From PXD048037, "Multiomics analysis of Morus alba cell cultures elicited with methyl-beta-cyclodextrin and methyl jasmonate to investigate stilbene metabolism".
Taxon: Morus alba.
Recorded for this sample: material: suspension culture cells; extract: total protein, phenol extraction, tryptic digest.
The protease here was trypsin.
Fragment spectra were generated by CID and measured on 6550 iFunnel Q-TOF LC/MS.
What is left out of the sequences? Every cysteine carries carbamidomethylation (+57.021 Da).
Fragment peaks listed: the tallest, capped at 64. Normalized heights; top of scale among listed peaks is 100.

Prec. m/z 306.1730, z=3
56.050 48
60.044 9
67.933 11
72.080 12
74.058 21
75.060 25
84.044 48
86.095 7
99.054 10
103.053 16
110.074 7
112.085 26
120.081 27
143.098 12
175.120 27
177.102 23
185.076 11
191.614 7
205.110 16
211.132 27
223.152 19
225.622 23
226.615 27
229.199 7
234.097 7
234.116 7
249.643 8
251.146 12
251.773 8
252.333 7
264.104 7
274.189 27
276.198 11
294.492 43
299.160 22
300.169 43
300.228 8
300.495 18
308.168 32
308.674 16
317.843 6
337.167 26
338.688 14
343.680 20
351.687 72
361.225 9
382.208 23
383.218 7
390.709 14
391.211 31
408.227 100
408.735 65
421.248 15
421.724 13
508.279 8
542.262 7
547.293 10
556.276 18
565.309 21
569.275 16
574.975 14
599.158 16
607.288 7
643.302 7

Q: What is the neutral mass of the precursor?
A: A neutral mass of 915.497 Da follows from (m/z − 1.00728) × 3.

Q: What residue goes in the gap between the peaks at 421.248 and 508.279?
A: Delta = 87.031; match: serine (S) (residue mass 87.032).

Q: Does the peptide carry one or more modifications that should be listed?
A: No, none to report.

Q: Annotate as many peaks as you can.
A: y1+ 175.120, y2+ 274.189, y3+ 421.248, y3++ 211.132, y4+ 508.279, y5+ 565.309, y6++ 351.687, y7++ 408.227, b4++ 205.110, y5-H2O+ 547.293, b4-H2O+ 391.211, precursor-H2O+++ 300.169, precursor-NH3+++ 300.495, Imm-S 60.044, Imm-V 72.080, Imm-L/I 86.095, Imm-H 110.074, Imm-F 120.081

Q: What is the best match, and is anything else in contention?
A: TLHGSFVR (0.99)

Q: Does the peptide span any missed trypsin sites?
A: There are none.